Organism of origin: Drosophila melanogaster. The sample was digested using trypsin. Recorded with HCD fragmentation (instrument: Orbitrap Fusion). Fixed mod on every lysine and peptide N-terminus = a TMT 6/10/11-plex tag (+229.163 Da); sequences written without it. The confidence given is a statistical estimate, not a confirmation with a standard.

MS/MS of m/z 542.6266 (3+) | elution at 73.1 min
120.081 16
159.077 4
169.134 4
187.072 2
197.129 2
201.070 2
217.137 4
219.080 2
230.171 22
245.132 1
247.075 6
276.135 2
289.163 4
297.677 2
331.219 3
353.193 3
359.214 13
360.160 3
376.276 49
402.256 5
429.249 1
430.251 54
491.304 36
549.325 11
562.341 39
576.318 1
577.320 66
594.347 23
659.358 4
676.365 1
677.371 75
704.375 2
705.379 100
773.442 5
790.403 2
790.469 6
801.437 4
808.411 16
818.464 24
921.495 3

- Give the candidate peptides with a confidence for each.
  EAFQLMDADK
Match confidence: almost certain, 99%
Runners-up: none

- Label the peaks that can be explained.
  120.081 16 imm F
159.077 4 int DA-CO
169.134 4 unassigned
187.072 2 int DA
197.129 2 unassigned
201.070 2 unassigned
217.137 4 int LM-CO
219.080 2 int MD-CO
230.171 22 intact tag
245.132 1 int LM
247.075 6 int MD
276.135 2 int FQ
289.163 4 unassigned
297.677 2 unassigned
331.219 3 a1
353.193 3 unassigned
359.214 13 b1
360.160 3 int LMD
376.276 49 y1
402.256 5 a2
429.249 1 unassigned
430.251 54 b2
491.304 36 y2
549.325 11 a3
562.341 39 y3
576.318 1 unassigned
577.320 66 b3
594.347 23 unassigned
659.358 4 y4-H2O
676.365 1 unassigned
677.371 75 y4
704.375 2 unassigned
705.379 100 b4
773.442 5 unassigned
790.403 2 y5-H2O
790.469 6 a5
801.437 4 b5-NH3
808.411 16 y5
818.464 24 b5
921.495 3 y6